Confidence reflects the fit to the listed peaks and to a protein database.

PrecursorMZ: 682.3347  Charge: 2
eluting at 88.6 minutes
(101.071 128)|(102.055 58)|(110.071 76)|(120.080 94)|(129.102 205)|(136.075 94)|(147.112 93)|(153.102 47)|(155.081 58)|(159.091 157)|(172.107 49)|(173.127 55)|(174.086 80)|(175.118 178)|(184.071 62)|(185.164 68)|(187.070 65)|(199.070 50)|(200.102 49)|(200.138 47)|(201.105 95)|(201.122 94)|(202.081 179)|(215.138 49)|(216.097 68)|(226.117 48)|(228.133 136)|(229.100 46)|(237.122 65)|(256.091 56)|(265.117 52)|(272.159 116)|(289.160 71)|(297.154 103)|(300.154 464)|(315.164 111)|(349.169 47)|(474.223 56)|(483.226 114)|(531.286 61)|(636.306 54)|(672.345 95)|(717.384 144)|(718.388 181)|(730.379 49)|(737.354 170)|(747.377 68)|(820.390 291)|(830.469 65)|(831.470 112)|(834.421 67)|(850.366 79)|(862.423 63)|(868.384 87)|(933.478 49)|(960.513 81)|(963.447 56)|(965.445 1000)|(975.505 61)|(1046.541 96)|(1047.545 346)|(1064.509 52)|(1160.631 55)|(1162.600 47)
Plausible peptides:
1. ADIVPMTAENFR | 99%
Modified residues: none
Elemental formula: C59H94N16O19S
Precursor mass error: -3.9 ppm
Explained intensity: 34%
Bond coverage: 6 of 11
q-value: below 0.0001
Observed mass: 1362.655 Da
Peak assignments:
175.118,y1 +R
636.306,y5
737.354,y6 +T
965.445,y8 +PM
483.226,y8++
1064.509,y9 +V
187.070,b2 +AD
300.154,b3 +I
474.223,y8-H2O++
272.159,a3
102.055,immonium E
120.080,immonium F
Probably co-isolated: NSISEISVLEGGR [z=2] - b2 202.081, y3 289.160, b3 315.164, y5 531.286, y7 717.384, y8 830.469, y10 1046.541

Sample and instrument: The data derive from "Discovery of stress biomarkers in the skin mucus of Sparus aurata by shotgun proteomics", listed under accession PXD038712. Species: Sparus aurata. The sample: material: skin mucus; treatment: repeated net-handling. Protease: trypsin. These spectra were measured on Q Exactive.